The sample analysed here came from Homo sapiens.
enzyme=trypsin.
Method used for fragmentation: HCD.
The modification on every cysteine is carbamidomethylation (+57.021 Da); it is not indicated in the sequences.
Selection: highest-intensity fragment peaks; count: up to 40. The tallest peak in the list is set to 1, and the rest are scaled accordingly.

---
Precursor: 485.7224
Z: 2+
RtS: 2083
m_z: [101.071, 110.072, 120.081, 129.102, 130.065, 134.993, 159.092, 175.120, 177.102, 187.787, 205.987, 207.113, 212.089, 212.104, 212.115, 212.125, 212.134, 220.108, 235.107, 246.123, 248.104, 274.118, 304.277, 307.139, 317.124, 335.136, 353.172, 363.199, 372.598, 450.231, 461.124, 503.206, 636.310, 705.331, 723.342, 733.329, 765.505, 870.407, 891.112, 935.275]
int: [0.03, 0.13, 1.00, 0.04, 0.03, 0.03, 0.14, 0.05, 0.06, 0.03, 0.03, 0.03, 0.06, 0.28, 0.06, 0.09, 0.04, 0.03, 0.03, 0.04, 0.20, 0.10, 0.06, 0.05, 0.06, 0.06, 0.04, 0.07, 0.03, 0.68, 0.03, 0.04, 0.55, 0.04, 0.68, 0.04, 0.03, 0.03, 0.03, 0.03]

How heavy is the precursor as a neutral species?
The m/z less the proton mass (1.00728), all multiplied by 2, is 969.430 Da.

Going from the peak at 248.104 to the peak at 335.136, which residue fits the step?
Delta = 87.032; match: serine (S) (residue mass 87.032).

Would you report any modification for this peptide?
Yep: carbamylation on the N-terminus.

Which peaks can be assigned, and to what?
120.081: Imm-F
450.231: y(4)
723.342: y(6)
636.310: y(5)
248.104: b(2)
159.092: Imm-W
274.118: SW internal
363.199: y(3)
317.124: b(3)-18
335.136: b(3)
175.120: y(1)
307.139: a(3)
246.123: SW-28 internal
705.331: y(6)-18
503.206: b(4)-18
353.172: y(6)-18^2
870.407: y(7)
235.107: FS internal
220.108: a(2)
207.113: FS-28 internal

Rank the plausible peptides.
[Carbamyl]-GFSWSSTR
Estimated probability: 0.99

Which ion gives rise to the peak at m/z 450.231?
m/z 450.231 represents y(4), namely the last 4 residues (SSTR), charge 1+.

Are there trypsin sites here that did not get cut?
No missed sites.

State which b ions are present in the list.
b2 and b3.

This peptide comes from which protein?
Zinc finger protein 224 (ZNF224, Q9NZL3), residues 604 to 611.